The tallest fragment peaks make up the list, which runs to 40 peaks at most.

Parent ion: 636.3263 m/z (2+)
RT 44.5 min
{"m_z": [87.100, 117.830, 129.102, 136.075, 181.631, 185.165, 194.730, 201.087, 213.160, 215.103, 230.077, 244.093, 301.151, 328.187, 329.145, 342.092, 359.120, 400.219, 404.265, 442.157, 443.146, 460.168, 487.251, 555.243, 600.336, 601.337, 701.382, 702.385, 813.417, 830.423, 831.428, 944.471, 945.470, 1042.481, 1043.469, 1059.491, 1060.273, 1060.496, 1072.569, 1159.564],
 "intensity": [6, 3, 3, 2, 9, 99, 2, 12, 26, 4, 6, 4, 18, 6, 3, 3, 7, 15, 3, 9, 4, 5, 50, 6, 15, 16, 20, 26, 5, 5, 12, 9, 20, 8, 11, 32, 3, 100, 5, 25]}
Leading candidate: IVDNETISVD[Dehydrated]GK
ID confidence: 0.85
Elemental formula: C54H90N14O21
Bond coverage: 8 of 11
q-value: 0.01
Observed mass: 1270.638 Da
Order taken from the database: I1-V2, D10-K12
Annotated peaks:
185.165 a2+
487.251 y5+
1059.491 y10+
213.160 b2+
701.382 y7+
301.151 y3+
400.219 y4+
600.336 y6+
944.471 y9+
359.120 DNE internal
230.077 DN internal
328.187 b3+
830.423 y8+
460.168 DNET internal
244.093 NE internal
215.103 VD internal
129.102 y1-H2O+
329.145 VDN internal

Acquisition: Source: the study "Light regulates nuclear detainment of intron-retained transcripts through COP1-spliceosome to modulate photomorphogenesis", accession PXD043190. Sampled organism(s): Arabidopsis thaliana. Digested with trypsin. Spectra from Orbitrap Fusion, fragmentation method HCD.